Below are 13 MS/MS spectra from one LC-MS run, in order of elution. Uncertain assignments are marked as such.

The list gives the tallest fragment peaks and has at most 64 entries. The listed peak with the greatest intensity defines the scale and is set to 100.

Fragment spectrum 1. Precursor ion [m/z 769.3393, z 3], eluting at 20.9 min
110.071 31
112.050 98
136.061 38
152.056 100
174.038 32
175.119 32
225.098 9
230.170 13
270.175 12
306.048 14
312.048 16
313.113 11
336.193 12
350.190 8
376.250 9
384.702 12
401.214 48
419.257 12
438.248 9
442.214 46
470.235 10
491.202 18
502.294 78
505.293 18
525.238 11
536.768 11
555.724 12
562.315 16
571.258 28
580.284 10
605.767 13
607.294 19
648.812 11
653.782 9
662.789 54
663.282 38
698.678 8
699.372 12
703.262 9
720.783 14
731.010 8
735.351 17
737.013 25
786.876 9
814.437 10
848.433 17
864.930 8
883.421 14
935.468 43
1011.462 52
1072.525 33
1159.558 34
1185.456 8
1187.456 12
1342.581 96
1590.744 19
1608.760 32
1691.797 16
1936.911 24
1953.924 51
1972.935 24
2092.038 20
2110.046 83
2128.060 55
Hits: {"[+304.2071]-NT[+79.9663]PSQHSHSIQHS[+79.9663]PER": "98%"}
PTMs: a TMTpro tag on the N-terminus, phosphorylation on T2 and phosphorylation on S13; Explained intensity: 33%; Species: Mus musculus
Peak identities:
immonium H: 110.071
y1: 175.119
y3: 401.214
b1: 419.257
y4-H3PO4: 470.235
b2-H3PO4: 502.294
b6^2+: 525.238
y9-H3PO4^2+: 536.768
y10-H3PO4^2+: 580.284
y5-H3PO4: 607.294
y11-H3PO4^2+: 648.812
y6-H3PO4: 735.351
b5-H3PO4: 814.437
y7-H3PO4: 848.433
y8-H3PO4: 935.468
y9-H3PO4: 1072.525
y10-H3PO4: 1159.558
b9-H2O: 1342.581
y14-H3PO4: 1608.760

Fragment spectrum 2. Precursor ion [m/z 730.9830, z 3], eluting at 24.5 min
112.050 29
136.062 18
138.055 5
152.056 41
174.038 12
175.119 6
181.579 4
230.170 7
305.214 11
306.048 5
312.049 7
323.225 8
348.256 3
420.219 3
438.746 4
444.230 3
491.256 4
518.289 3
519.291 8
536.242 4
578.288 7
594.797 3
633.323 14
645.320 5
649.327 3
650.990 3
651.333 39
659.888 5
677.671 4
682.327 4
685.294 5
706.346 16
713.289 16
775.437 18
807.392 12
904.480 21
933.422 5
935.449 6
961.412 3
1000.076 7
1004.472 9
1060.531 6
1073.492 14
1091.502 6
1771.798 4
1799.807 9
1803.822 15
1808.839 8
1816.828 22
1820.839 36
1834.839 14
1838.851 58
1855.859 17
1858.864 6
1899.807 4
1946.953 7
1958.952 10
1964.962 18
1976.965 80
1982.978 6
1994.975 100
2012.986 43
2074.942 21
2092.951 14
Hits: {"[+304.2071]-SRTGS[+79.9663]ES[+79.9663]SQTGASATSGR": "35%", "[+304.2071]-S[+79.9663]RTGSES[+79.9663]SQTGASATSGR": "25%", "[+304.2071]-SRT[+79.9663]GSES[+79.9663]SQTGASATSGR": "10%", "[+304.2071]-SRTGS[+79.9663]ESS[+79.9663]QTGASATSGR": "10%", "anything else": "20%"}
The fragments leave the site open.
Peak identities under the best match:
y1: 175.119
tag ion: 305.214
y4: 420.219
y5: 491.256
b7-H3PO4^2+: 536.242
y6: 578.288
y7: 649.327
y8: 706.346
b5-H3PO4: 775.437
y9: 807.392
b6-H3PO4: 904.480
y10: 935.449
y11-H2O: 1004.472
y12-H3PO4: 1091.502

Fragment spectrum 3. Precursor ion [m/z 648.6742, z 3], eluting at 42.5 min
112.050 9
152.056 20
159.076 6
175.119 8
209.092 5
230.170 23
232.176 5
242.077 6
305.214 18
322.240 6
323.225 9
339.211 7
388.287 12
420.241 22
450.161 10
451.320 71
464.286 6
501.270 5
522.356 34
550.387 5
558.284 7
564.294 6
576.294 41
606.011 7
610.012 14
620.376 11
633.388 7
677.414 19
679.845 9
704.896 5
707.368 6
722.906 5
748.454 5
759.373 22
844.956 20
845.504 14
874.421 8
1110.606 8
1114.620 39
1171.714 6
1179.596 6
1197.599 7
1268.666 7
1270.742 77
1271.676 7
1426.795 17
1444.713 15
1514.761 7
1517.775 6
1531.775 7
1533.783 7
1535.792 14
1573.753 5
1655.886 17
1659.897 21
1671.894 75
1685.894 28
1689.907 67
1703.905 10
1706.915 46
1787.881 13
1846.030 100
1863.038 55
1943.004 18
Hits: {"[+304.2071]-DSS[+79.9663]PATRPAPEK[+304.2071]": "90%", "[+304.2071]-DS[+79.9663]SPATRPAPEK[+304.2071]": "10%"}
The fragments leave the site open.
PTMs: a TMTpro tag on the N-terminus, phosphorylation on S3 and a TMTpro tag on K12; Explained intensity: 25%; Species: Mus musculus
Peak identities under the best match:
tag ion: 305.214
y3^2+: 339.211
b1: 420.241
y1: 451.320
b7-H3PO4^2+: 501.270
b3-H3PO4: 576.294
y3: 677.414
y4: 748.454
y5: 845.504
y9: 1270.742
y11-H3PO4: 1426.795

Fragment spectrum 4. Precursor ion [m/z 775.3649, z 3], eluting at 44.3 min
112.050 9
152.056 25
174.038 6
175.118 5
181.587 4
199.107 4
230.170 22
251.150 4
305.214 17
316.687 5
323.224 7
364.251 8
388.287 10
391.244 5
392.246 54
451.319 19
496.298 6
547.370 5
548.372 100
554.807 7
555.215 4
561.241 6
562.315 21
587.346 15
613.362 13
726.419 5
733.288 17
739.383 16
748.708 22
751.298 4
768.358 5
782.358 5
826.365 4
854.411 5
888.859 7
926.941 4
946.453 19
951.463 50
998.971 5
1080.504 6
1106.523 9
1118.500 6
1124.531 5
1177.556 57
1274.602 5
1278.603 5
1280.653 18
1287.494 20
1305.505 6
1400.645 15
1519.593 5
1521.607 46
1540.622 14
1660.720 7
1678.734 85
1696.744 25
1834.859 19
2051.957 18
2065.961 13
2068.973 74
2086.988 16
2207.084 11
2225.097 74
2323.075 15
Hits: {"[+304.2071]-SPGGGGNDGDRGS[+79.9663]YDPK[+304.2071]": "99%"}
PTMs: a TMTpro tag on the N-terminus, phosphorylation on S13 and a TMTpro tag on K17; Explained intensity: 34%
Peak identities:
tag ion: 305.214
a1: 364.251
b1: 392.246
y1: 451.319
y2: 548.372
y7-H3PO4^2+: 554.807
b14-H3PO4^2+: 782.358
b15^2+: 888.859
b8: 946.453
b10: 1118.500
b11: 1274.602
y9-H3PO4: 1280.653
b13-H3PO4: 1400.645
b15-H3PO4: 1678.734
y16-H3PO4: 1834.859

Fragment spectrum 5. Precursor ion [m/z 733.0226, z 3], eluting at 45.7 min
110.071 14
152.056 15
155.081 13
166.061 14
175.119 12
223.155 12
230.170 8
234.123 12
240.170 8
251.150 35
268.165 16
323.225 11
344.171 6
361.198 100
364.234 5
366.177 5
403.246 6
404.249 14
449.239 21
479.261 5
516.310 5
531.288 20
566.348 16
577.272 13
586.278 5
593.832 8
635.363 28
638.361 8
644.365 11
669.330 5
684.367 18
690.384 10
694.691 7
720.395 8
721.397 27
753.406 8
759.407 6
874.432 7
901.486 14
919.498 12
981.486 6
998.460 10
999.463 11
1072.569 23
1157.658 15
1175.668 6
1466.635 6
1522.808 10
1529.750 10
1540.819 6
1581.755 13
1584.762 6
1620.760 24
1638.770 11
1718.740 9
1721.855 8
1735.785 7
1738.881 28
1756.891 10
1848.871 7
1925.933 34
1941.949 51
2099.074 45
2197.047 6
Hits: {"[+304.2071]-NRDS[+79.9663]DK[+304.2071]TDTDWR": "98%"}
PTMs: a TMTpro tag on the N-terminus, phosphorylation on S4 and a TMTpro tag on K6; Explained intensity: 21%; Species: Mus musculus
Peak identities:
y1: 175.119
y2-NH3: 344.171
y2: 361.198
y4: 577.272
b3: 690.384
b4-H3PO4: 759.407
b5-H3PO4: 874.432
b8-H3PO4: 1522.808
b10-H3PO4: 1738.881
parent: 2197.047

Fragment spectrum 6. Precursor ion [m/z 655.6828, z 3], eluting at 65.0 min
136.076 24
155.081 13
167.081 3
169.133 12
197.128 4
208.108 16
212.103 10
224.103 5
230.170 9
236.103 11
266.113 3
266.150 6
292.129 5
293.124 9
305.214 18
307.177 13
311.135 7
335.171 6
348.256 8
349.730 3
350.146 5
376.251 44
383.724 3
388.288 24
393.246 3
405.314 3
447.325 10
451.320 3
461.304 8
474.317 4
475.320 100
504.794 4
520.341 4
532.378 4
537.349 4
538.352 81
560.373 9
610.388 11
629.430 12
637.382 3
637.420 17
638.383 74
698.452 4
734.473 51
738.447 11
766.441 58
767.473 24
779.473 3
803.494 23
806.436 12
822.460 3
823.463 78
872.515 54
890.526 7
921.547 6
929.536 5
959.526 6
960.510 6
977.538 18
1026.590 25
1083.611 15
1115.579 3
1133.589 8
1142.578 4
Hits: {"[+304.2071]-AVYQGPGSS[+79.9663]PVK[+304.2071]S": "95%"}
PTMs: a TMTpro tag on the N-terminus, phosphorylation on S9 and a TMTpro tag on K12; Explained intensity: 70%; Species: Mus musculus
Peak identities:
immonium Y: 136.076
internal-GP: 155.081
internal-PV-CO: 169.133
internal-PV: 197.128
internal-GPG: 212.103
internal-YQ: 292.129
tag ion: 305.214
a1: 348.256
b1: 376.251
a2: 447.325
b2: 475.320
y2-H2O: 520.341
internal-VK[+304.2071]: 532.378
y2: 538.352
a3: 610.388
internal-PVK[+304.2071]: 629.430
y3: 637.420
b3: 638.383
y4: 734.473
a4: 738.447
b4: 766.441
y5-H3PO4: 803.494
b5-NH3: 806.436
b5: 823.463
y6-H3PO4: 890.526
b7-H2O: 959.526
b7-NH3: 960.510
b7: 977.538
b9-H3PO4: 1133.589
y8: 1142.578

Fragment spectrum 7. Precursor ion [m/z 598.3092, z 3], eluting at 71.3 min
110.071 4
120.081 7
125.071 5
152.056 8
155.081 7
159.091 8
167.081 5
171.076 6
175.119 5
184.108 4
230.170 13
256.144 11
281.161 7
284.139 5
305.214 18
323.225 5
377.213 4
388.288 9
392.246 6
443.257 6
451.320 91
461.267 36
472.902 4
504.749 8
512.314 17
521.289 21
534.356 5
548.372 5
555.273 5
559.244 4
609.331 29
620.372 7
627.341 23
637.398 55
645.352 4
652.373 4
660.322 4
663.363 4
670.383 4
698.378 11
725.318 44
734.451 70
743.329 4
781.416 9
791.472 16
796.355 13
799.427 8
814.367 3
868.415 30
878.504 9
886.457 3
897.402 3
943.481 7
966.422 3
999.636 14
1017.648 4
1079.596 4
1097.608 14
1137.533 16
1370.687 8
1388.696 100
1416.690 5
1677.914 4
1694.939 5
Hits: {"[+304.2071]-SS[+79.9663]PSATSGPWK[+304.2071]": "99%"}
PTMs: a TMTpro tag on the N-terminus, phosphorylation on S2 and a TMTpro tag on K11; Explained intensity: 51%; Species: Mus musculus
Peak identities:
internal-GP: 155.081
immonium W: 159.091
internal-PW-CO: 256.144
internal-PW: 284.139
tag ion: 305.214
b1: 392.246
y1: 451.320
b2-H3PO4: 461.267
b2: 559.244
y9-NH3^2+: 609.331
y2-NH3: 620.372
y2: 637.398
b4-H3PO4: 645.352
b4-H2O: 725.318
y3: 734.451
b4: 743.329
y4: 791.472
b5-H2O: 796.355
b5: 814.367
y5: 878.504
b6-H2O: 897.402

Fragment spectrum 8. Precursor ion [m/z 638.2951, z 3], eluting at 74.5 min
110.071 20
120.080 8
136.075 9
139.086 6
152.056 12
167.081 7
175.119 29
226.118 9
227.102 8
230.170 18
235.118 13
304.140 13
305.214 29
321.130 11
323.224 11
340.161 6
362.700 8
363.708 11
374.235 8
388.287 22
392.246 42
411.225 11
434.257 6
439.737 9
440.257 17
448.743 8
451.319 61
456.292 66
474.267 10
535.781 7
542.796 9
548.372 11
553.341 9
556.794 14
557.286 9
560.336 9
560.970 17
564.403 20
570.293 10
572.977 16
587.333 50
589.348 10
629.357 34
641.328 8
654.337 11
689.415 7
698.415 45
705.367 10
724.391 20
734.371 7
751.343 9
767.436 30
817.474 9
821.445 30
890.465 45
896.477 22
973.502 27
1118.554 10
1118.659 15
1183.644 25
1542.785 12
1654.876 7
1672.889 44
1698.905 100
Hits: {"[+304.2071]-SPAS[+79.9663]PTS[+79.9663]PHMPALR": "98%"}
PTMs: a TMTpro tag on the N-terminus, phosphorylation on S4 and phosphorylation on S7; Explained intensity: 33%; Species: Mus musculus
Peak identities:
immonium H: 110.071
y1: 175.119
tag ion: 305.214
y6^2+: 362.700
b1: 392.246
y7^2+: 411.225
y4: 456.292
b3: 560.336
y5: 587.333
b4-H3PO4: 629.357
y6: 724.391
y7: 821.445
y8-H3PO4: 890.465

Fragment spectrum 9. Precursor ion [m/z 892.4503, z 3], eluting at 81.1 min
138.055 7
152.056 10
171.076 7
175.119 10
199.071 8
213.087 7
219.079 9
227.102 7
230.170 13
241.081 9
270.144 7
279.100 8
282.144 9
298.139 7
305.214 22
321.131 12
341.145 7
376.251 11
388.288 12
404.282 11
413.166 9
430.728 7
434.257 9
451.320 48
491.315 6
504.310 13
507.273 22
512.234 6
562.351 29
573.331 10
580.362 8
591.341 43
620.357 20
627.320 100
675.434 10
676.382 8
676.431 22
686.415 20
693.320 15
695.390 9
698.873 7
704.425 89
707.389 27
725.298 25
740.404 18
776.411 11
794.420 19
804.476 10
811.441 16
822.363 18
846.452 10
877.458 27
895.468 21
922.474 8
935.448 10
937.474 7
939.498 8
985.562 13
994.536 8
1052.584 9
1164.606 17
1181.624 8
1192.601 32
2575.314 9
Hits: {"[+304.2071]-AQSLPPSPENAELQAIPGS[+79.9663]QTR": "55%", "[+304.2071]-AQSLPPSPENAELQAIPGSQT[+79.9663]R": "45%"}
The fragments leave the site open.
Species: Mus musculus
Peak identities under the best match:
y1: 175.119
internal-PPS: 282.144
tag ion: 305.214
internal-PEN: 341.145
b1: 376.251
b2: 504.310
b3-H2O: 573.331
b3: 591.341
y6-H3PO4: 627.320
a4: 676.431
b4-H2O: 686.415
b4: 704.425
y6: 725.298
y7-H3PO4: 740.404
y8-H3PO4: 811.441
y18-H3PO4^2+: 937.474
y9-H3PO4: 939.498
b7: 985.562
y10-H3PO4: 1052.584
y11-H3PO4: 1181.624

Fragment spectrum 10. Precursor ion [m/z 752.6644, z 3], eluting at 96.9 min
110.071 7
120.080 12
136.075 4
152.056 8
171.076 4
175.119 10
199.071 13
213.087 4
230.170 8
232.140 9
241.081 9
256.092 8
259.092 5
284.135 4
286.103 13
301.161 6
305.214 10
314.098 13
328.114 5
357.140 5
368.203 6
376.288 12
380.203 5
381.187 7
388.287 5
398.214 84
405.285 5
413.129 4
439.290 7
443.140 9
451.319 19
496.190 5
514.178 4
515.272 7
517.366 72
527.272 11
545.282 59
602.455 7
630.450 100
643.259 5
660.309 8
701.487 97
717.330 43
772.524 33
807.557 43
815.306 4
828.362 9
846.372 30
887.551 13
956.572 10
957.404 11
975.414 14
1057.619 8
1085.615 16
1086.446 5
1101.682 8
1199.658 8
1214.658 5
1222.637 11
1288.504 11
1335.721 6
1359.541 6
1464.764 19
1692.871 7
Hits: {"[+304.2071]-VLLAADS[+79.9663]EEEGDFPS[+79.9663]GR": "99%"}
PTMs: a TMTpro tag on the N-terminus, phosphorylation on S7 and phosphorylation on S15; Explained intensity: 67%; Species: Mus musculus
Peak identities:
immonium F: 120.080
y1: 175.119
y2: 232.140
internal-EE-H2O: 241.081
internal-EE: 259.092
y3-H3PO4: 301.161
tag ion: 305.214
a1: 376.288
y4-H3PO4: 398.214
y4: 496.190
b2: 517.366
y5-H3PO4: 545.282
a3: 602.455
b3: 630.450
y5: 643.259
y6-H3PO4: 660.309
b4: 701.487
y7-H3PO4: 717.330
b5: 772.524
y7: 815.306
y8-H3PO4: 846.372
b6: 887.551
b7-H3PO4: 956.572
y9-H3PO4: 975.414
b8-H3PO4: 1085.615
b9-H3PO4: 1214.658

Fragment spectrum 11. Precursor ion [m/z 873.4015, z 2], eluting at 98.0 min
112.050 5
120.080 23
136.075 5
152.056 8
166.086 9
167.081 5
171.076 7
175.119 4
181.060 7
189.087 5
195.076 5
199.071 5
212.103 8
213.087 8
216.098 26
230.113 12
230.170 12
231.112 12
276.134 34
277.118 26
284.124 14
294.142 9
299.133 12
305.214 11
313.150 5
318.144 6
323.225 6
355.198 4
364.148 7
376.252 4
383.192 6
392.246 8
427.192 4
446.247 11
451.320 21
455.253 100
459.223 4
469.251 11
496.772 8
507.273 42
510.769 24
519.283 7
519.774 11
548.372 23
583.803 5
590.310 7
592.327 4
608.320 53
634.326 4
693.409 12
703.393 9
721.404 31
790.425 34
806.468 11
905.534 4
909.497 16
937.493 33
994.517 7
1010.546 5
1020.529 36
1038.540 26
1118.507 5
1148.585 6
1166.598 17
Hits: {"[+304.2071]-SDTIS[+79.9663]FTQTSQF": "99%"}
PTMs: a TMTpro tag on the N-terminus and phosphorylation on S5; Explained intensity: 44%; Species: Mus musculus
Peak identities:
immonium F: 120.080
y1: 166.086
y2-H2O: 276.134
y2-NH3: 277.118
y2: 294.142
tag ion: 305.214
y3-NH3: 364.148
b1: 392.246
b2: 507.273
b3-H2O: 590.310
b3: 608.320
a4: 693.409
b4-H2O: 703.393
b4: 721.404
b5-H3PO4: 790.425
b6-H3PO4: 937.493
b7-H3PO4: 1038.540
b7-H2O: 1118.507
b8-H3PO4: 1166.598

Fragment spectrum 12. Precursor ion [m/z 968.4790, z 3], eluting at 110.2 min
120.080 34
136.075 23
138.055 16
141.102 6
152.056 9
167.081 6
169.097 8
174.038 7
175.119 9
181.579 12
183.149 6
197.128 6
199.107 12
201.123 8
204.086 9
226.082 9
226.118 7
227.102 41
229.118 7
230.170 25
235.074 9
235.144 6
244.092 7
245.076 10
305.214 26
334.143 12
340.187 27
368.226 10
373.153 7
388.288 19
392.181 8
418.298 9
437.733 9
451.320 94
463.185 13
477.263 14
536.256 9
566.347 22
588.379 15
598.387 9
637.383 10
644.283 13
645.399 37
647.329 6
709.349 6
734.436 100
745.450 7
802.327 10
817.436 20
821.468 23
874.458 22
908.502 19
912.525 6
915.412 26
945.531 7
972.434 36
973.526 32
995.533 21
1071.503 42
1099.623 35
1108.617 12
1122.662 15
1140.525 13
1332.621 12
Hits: {"[+304.2071]-SES[+79.9663]GGLGVSM[+15.9949]VEYVLSSSPADK[+304.2071]": "80%", "[+304.2071]-S[+79.9663]ESGGLGVSM[+15.9949]VEYVLSSSPADK[+304.2071]": "20%"}
The fragments leave the site open.
Species: Mus musculus
Peak identities under the best match:
immonium Y: 136.075
internal-PA-CO: 141.102
internal-PA: 169.097
internal-LS: 201.123
internal-VE: 229.118
internal-SM[+15.9949]: 235.074
tag ion: 305.214
internal-VSM[+15.9949]: 334.143
internal-VEY: 392.181
y1: 451.320
internal-SM[+15.9949]VE: 463.185
y2: 566.347
y3: 637.383
b4-H3PO4: 647.329
y4: 734.436
b5: 802.327
b6-H3PO4: 817.436
y5: 821.468
b7-H3PO4: 874.458
y6: 908.502
b6: 915.412
b7: 972.434
b8-H3PO4: 973.526
y7: 995.533
b8: 1071.503
y8: 1108.617
b9-H2O: 1140.525

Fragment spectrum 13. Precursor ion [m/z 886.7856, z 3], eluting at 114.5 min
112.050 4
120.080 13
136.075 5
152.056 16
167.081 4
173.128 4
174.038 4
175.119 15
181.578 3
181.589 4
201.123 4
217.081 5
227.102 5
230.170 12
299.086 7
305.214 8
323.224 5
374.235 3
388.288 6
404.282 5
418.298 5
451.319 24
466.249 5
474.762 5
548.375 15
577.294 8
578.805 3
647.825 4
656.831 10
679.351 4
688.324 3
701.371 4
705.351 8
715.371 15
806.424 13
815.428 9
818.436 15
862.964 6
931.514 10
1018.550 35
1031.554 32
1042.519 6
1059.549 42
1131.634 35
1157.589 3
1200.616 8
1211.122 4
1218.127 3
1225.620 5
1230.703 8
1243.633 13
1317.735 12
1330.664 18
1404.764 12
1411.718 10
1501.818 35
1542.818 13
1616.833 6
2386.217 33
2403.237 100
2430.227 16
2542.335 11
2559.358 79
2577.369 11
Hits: {"[+304.2071]-S[+79.9663]RESANQPSSVLSLLQSVSER": "65%", "[+304.2071]-SRES[+79.9663]ANQPSSVLSLLQSVSER": "30%"}
The fragments leave the site open.
Species: Mus musculus
Peak identities under the best match:
internal-LS-CO: 173.128
y1: 175.119
internal-LS: 201.123
internal-ES: 217.081
tag ion: 305.214
b6-H3PO4^2+: 466.249
y5: 577.294
b8-H3PO4^2+: 578.805
y6-NH3: 688.324
y6: 705.351
b11-H3PO4^2+: 715.371
y7: 818.436
y8: 931.514
y9: 1018.550
b7-H3PO4: 1059.549
y10: 1131.634
y11: 1230.703
b9-H3PO4: 1243.633
y12: 1317.735
b10-H3PO4: 1330.664
y13: 1404.764
y14: 1501.818
b12-H3PO4: 1542.818

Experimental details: Source species: Mus musculus. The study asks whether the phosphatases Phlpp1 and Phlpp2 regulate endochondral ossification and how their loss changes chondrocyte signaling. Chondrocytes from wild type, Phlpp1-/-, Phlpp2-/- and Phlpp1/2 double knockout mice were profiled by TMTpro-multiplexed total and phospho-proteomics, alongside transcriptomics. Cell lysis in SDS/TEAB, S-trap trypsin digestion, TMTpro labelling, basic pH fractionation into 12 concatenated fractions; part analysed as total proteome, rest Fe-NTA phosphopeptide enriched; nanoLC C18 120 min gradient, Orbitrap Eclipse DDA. Conditions of this sample: material: chondrocytes; extract: phosphopeptide enriched (Fe-NTA); fraction: 02. The digest was prepared with trypsin.